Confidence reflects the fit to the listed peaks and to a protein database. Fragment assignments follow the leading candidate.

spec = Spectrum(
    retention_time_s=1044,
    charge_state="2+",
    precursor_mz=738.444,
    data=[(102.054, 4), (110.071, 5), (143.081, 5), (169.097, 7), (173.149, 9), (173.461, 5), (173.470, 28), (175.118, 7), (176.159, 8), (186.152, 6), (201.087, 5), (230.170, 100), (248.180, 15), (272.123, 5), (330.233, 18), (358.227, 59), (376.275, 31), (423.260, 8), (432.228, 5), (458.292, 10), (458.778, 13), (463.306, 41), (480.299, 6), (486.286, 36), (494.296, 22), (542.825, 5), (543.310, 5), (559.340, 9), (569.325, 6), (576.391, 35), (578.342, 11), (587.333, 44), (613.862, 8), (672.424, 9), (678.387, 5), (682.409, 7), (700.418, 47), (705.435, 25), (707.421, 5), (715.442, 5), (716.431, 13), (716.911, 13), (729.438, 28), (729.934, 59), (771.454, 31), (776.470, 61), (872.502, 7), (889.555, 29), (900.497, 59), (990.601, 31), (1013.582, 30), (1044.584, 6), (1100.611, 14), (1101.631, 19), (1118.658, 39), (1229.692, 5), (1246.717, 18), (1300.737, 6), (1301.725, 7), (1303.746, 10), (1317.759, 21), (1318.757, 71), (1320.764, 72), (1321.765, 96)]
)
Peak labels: 102.05 [immonium E], 201.09 [int AE], 230.17 [intact tag], 330.23 [a1], 358.23 [b1], 376.28 [y1], 458.29 [a2], 463.31 [y2], 486.29 [b2], 559.34 [a3], 569.33 [b3-H2O], 576.39 [y3], 587.33 [b3], 672.42 [a4], 682.41 [b4-H2O], 700.42 [b4], 705.44 [y4], 729.44 [p-H2O++], 729.93 [p-NH3++], 771.45 [b5], 776.47 [y5], 872.50 [a6], 889.56 [y6], 900.50 [b6], 990.60 [y7], 1013.58 [b7], 1100.61 [b8], 1101.63 [y8-NH3], 1118.66 [y8]
Potential peptides:
#1 (tmt)-QQTIAEISK(tmt) (prob. 99%)
Modifications: a TMT 6/10/11-plex tag on the N-terminus and a TMT 6/10/11-plex tag on K9 | Chemical formula: C59[13C]8H116N14[15N]2O20 | Calculated monoisotopic mass: 1474.8761 Da | Neutral mass: 1474.873 Da

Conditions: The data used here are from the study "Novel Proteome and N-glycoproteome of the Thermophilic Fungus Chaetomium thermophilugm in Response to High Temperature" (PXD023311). The sample is from Thermochaetoides thermophila. Protease: trypsin. The mass spectrometer used was Q Exactive Plus, with HCD as the fragmentation method.